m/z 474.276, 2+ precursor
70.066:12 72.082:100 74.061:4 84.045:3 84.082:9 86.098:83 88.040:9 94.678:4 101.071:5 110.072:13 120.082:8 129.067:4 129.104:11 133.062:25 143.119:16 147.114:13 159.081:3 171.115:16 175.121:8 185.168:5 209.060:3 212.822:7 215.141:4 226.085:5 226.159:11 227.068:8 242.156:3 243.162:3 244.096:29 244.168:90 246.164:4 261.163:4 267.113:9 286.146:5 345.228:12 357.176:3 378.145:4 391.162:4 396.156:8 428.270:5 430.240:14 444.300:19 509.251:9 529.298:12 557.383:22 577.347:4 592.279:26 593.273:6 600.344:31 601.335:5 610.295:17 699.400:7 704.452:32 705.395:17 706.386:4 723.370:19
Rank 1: DQFLVVAR
Estimated confidence: very high, 98%
Mods: none
Chemical formula: C43H70N12O12
Monoisotopic mass: 946.5236 Da
Explained intensity: 47%
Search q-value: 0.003
Precursor neutral mass: 946.537 Da
Termini: one end was not made by the enzyme
Order not fixed by the main ion series: D1-Q2, V6-A7
Matched peaks:
72.082: imm V
86.098: imm L/I
704.452: y6
244.096: b2
557.383: y5
444.300: y4
171.115: internal VA
143.119: internal VA-CO
345.228: y3
88.040: a1
120.082: imm F
175.121: y1
227.068: b2-NH3
226.085: b2-H2O
101.071: imm Q
391.162: b3
261.163: internal FL
84.045: imm Q-NH3

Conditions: The sample was taken from Homo sapiens. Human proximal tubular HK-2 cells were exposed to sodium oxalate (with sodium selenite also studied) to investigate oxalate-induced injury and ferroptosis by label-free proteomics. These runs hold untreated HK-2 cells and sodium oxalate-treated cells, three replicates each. Experimental condition: strain: HK-2; material: cells; treatment: sodium oxalate. Digestion: trypsin. The fragmentation method was HCD, and the measurements were made on Q Exactive.